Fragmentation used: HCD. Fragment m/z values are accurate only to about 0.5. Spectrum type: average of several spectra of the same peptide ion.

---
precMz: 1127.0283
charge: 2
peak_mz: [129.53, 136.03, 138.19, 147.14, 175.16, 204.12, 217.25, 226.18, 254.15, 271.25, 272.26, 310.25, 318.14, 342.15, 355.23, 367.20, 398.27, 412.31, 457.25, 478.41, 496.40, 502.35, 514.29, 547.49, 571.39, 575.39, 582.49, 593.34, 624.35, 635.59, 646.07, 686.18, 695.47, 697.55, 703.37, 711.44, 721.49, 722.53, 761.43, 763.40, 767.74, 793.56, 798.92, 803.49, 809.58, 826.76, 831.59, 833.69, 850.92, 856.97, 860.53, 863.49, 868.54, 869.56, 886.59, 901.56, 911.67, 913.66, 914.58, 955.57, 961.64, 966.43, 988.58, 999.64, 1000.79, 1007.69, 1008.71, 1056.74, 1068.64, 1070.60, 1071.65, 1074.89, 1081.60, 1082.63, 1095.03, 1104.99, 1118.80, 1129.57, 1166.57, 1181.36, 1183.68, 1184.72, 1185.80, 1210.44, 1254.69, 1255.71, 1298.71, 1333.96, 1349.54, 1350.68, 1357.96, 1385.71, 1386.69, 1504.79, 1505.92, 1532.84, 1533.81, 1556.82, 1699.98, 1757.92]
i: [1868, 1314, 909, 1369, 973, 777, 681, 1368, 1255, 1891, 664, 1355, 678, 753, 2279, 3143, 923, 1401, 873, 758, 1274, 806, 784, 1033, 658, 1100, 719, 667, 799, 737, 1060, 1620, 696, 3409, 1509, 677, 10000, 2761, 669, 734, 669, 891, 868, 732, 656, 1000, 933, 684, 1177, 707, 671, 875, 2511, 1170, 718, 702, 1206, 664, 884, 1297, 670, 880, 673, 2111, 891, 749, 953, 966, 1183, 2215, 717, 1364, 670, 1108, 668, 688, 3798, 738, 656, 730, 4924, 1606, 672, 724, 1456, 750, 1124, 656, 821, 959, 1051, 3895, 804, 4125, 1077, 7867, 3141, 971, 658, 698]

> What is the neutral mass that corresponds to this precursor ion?
First m/z − 1.00728, then × 2: 2252.042 Da.

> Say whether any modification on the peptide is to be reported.
None to report.

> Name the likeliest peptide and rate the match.
NRPLTDEELDAMFPQEGYK
Estimated probability: 99%
Other contenders: n/a

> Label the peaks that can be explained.
721.49 is y6, 1532.84 is b13, 1183.68 is b10, 1504.79 is a13, 1385.71 is b12, 697.55 is b6, 367.20 is y3, 1533.81 is b13 13C, 722.53 is y6 13C, 868.54 is y7, 1070.60 is y9, 999.64 is y8, 271.25 is b2, 1184.72 is b10 13C, 703.37 is y6-18, 1254.69 is b11, 147.14 is y1, 310.25 is y2, 136.03 is immonium Y, 955.57 is b8, 496.40 is y4, 254.15 is b2-17, 1068.64 is b9, 869.56 is y7 13C, 1298.71 is y11, 1556.82 is y13, 1000.79 is y8 13C, 1386.69 is b12 13C, 624.35 is y5, 478.41 is y4-18, 1255.71 is b11 13C, 582.49 is b5, 1071.65 is y9 13C, 1757.92 is b15, 593.34 is y10^2+, 1166.57 is b10-17, 809.58 is b7-17